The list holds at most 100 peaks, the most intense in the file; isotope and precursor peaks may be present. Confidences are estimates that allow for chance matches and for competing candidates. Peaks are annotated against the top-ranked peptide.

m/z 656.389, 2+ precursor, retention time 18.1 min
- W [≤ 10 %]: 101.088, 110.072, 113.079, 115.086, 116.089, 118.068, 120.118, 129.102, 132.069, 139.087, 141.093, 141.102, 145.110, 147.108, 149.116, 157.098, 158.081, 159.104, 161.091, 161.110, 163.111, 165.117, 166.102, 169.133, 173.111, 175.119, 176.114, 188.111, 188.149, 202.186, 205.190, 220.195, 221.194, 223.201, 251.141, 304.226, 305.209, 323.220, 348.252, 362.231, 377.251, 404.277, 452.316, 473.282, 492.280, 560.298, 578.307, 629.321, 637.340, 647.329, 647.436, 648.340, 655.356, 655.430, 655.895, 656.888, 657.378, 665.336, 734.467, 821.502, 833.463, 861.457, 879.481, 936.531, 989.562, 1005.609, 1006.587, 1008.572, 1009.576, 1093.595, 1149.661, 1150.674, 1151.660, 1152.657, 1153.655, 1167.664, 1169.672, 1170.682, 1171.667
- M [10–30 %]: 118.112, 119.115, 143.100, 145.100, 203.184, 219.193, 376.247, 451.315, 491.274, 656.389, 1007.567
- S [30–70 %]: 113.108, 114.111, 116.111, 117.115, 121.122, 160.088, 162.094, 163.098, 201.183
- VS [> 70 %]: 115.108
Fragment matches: 115.108 reporter ion, 113.108 reporter ion, 116.111 reporter ion, 114.111 reporter ion, 117.115 reporter ion, 121.122 reporter ion, 119.115 reporter ion, 118.112 reporter ion, 491.274 b2, 656.389 precursor 2+, 451.315 y1, 376.247 b1, 305.209 tag ion, 656.888 precursor 2+ M+1, 647.436 y3, 665.336 b4, 647.329 b4-H2O, 578.307 b3, 821.502 y5, 861.457 b6, 936.531 y6, 492.280 b2 M+1, 637.340 a4, 452.316 y1 M+1, 833.463 a6, 734.467 y4, 560.298 b3-H2O, 348.252 a1, 377.251 b1 M+1, 120.118 reporter ion
Peptide call: (itraq8)-ADSSPVK(itraq8), probability 99%
Modified residues: an iTRAQ 8-plex tag on the N-terminus and an iTRAQ 8-plex tag on K7; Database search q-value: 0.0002; Precursor neutral mass: 1310.763 Da

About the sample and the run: Taxonomy: Homo sapiens. Experimental condition: material: uterosacral ligament connective tissue. Digested with trypsin. Mass spectrometer used: Q Exactive.